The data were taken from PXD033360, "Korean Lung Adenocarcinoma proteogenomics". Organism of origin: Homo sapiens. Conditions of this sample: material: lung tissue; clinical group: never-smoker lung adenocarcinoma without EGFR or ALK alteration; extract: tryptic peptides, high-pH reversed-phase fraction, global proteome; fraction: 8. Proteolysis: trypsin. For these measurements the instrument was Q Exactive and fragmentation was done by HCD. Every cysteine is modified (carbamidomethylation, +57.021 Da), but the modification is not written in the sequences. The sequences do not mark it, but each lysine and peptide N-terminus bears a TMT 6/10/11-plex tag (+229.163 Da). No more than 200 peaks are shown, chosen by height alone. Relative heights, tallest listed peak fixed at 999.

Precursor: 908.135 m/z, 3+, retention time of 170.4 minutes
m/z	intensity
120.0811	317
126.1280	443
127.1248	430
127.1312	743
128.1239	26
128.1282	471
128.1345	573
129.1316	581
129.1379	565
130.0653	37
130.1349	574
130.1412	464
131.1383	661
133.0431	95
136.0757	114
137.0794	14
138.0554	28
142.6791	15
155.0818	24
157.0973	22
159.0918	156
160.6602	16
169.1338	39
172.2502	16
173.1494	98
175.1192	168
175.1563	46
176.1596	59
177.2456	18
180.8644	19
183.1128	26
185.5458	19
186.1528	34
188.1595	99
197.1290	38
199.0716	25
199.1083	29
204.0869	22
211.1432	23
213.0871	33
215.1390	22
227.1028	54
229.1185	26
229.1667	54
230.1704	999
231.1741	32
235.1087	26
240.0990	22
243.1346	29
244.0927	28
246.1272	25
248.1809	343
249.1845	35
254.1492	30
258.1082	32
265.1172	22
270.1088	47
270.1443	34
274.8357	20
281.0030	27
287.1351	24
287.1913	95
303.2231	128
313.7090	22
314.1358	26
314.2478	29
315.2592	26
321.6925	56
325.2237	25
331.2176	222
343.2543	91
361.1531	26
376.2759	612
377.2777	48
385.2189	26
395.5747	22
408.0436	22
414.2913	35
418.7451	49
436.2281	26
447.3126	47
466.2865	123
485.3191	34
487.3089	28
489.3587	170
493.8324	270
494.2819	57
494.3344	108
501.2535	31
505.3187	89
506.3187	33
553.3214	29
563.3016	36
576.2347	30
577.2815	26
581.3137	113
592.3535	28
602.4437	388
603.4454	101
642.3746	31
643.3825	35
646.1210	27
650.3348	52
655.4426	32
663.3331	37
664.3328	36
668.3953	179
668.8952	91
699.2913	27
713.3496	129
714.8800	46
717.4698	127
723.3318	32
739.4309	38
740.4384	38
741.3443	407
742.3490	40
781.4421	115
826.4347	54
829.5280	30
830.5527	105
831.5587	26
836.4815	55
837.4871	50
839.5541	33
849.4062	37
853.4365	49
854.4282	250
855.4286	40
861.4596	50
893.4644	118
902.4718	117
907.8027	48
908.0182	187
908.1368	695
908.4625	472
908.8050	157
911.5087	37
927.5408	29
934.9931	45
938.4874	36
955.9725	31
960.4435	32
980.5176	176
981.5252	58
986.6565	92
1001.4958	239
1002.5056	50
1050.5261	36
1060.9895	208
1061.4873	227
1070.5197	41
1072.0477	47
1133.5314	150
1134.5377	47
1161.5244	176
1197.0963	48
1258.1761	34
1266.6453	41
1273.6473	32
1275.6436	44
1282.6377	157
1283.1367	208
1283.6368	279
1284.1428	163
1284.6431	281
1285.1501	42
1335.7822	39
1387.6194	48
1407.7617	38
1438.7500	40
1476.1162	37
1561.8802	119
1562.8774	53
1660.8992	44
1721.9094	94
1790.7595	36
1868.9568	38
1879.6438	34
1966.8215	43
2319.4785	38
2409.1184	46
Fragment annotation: 376.2759 = y1, 489.3587 = y2, 602.4437 = y3, 717.4698 = y4, 830.5527 = y5, 986.6565 = y6, 493.8324 = y6++, 1335.7822 = y9, 668.3953 = y9++, 1561.8802 = y11, 781.4421 = y11++, 1721.9094 = y12, 861.4596 = y12++, 934.9931 = y13++, 331.2176 = b1, 494.2819 = b2, 581.3137 = b3, 741.3443 = b4, 854.4282 = b5, 1001.4958 = b6, 1161.5244 = b7, 1387.6194 = b9, 1060.9895 = b15++, 485.3191 = y6-NH3++, 563.3016 = b3-H2O, 723.3318 = b4-H2O, 303.2231 = a1, 466.2865 = a2, 553.3214 = a3, 713.3496 = a4, 826.4347 = a5, 1133.5314 = a7, 908.1368 = precursor+++, 199.1083 = internal PE-CO, 227.1028 = internal PE, 229.1185 = internal LD, 235.1087 = internal SF, 314.1358 = internal PES, 361.1531 = internal SCI, 385.2189 = internal DRL, 120.0811 = Imm-F, 133.0431 = Imm-C(cam), 136.0757 = Imm-Y, 230.1704 = whole tag, 126.1280 = reporter, 127.1248 = reporter, 127.1312 = reporter, 128.1239 = reporter, 128.1282 = reporter, 128.1345 = reporter, 129.1316 = reporter, 129.1379 = reporter, 130.1349 = reporter, 130.1412 = reporter, 131.1383 = reporter, 137.0794 = Imm-Y isotope, 231.1741 = whole tag isotope, 377.2777 = y1 isotope, 494.3344 = y6++ isotope, 603.4454 = y3 isotope, 668.8952 = y9++ isotope, 742.3490 = b4 isotope, 831.5587 = y5 isotope, 855.4286 = b5 isotope, 1002.5056 = b6 isotope, 1061.4873 = b15++ isotope, 1134.5377 = a7 isotope, 1562.8774 = y11 isotope
Ranking:
- TYSCIFCPESFDRLDLLK: 99%
Mods: only the fixed ones; Calculated mass: 2721.3912 Da; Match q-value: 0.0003; Protein: PR domain zinc finger protein 10 (PRDM10, Q9NQV6); Position in protein: 587-604; Taxon: Homo sapiens; Measured neutral mass: 2721.383 Da; Order not fixed by the main ion series: P8-E9, S10-D12